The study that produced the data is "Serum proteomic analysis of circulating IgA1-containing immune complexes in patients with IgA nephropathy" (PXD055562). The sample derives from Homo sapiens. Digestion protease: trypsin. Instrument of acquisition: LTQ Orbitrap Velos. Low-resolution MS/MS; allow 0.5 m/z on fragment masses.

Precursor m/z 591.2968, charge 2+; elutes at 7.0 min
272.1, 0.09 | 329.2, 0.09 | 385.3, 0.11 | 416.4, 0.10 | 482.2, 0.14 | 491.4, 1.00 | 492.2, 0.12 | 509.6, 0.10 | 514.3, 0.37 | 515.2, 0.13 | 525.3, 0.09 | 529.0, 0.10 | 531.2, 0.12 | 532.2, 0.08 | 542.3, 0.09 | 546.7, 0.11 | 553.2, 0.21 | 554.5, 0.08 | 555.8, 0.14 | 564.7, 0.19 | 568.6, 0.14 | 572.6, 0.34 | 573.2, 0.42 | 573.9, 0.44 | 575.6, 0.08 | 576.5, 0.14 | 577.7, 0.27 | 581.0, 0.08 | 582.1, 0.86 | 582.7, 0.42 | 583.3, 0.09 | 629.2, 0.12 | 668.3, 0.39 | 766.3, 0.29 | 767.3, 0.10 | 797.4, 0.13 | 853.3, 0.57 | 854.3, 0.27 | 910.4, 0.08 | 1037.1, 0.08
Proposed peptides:
- AEKSHDELPR (99%)
Modified residues: none
Formula: C49H80N16O18
Theoretical neutral mass: 1180.5836 Da
Precursor error: -3.9 ppm
Intensity explained: 58%
Marked peaks: y2 (272.1); y3 (385.3); y4 (514.3); y5 (629.2); y6 (766.3); y7 (853.3); y8 2+ (491.4); y9 2+ (555.8); b3 (329.2); b5 (553.2); b6 (668.3); b7 (797.4); b8 (910.4); a5 (525.3); p-H2O 2+ (582.1); y4 iso1 (515.2); y6 iso1 (767.3); y7 iso1 (854.3)